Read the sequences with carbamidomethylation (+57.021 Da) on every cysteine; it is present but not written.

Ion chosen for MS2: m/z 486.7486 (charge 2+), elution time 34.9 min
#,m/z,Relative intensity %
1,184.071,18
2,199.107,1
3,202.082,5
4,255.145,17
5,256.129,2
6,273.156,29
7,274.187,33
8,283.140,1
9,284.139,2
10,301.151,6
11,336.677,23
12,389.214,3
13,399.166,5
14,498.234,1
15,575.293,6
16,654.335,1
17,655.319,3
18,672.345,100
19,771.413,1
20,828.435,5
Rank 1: GSGVPWDVR
Reliability: firm
Alternatives: none in contention
Precursor mass error: +0.2 ppm | Share of listed intensity explained: 92% | Source protein: NADH-ubiquinone oxidoreductase 49 kDa subunit-like protein (CTHT_0057080, G0SCG0) | Protein positions: 338-346 | Organism: Chaetomium thermophilum | Measured neutral mass: 971.483 Da
Peak identities:
- y2, 274.187
- y3, 389.214
- y4, 575.293
- y5, 672.345
- y5++, 336.677
- y6, 771.413
- y7, 828.435
- b3, 202.082
- b4, 301.151
- y5-H2O, 654.335
- y5-NH3, 655.319
- b3-H2O, 184.071
- b4-H2O, 283.140
- a4, 273.156
- internal PW, 284.139
- internal PWD, 399.166
- internal VPWD, 498.234

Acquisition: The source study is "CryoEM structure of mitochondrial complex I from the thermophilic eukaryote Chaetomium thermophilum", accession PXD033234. Derived from Thermochaetoides thermophila. Conditions of this sample: material: purified mitochondrial complex I. Digestion enzyme: trypsin. The fragmentation method was HCD, and the measurements were made on Orbitrap Fusion Lumos.